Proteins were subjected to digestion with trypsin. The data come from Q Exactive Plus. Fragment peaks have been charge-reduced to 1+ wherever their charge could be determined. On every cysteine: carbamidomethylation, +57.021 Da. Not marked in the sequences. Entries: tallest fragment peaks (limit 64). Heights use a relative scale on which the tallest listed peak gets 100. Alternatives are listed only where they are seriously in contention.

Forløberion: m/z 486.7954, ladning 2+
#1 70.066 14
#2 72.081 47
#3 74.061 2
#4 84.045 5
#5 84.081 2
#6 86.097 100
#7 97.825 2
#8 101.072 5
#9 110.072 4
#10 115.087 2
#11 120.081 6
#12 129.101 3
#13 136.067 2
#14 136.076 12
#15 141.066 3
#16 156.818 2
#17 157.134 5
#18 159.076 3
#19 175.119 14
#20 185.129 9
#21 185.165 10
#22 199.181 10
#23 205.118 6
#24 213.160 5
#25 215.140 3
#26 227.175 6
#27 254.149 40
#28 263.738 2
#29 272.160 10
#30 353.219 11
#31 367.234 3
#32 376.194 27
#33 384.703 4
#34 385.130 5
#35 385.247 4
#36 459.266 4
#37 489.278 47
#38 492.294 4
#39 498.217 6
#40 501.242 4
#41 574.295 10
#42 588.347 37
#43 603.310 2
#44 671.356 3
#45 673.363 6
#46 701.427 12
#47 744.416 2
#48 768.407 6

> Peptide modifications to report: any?
No.

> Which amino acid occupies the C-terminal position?
R, arginine.

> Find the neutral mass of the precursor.
First m/z − 1.00728, then × 2: 971.576 Da.

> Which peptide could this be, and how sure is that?
GTLLVLGSGR - 99%

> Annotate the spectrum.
[(175.119, "y1"), (376.194, "y4"), (489.278, "y5"), (588.347, "y6"), (701.427, "y7"), (159.076, "b2"), (272.160, "b3"), (385.247, "b4"), (141.066, "b2-H2O"), (254.149, "b3-H2O"), (367.234, "b4-H2O"), (185.165, "int(LV-CO)"), (199.181, "int(LL-CO)"), (213.160, "int(LV)"), (215.140, "int(TL)"), (227.175, "int(LL)"), (72.081, "V immonium"), (74.061, "T immonium"), (86.097, "L/I immonium")]

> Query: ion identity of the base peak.
At m/z 86.097: L/I immonium, corresponding to the immonium ion of leucine or isoleucine.

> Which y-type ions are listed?
y1, y4, y5, y6 and y7.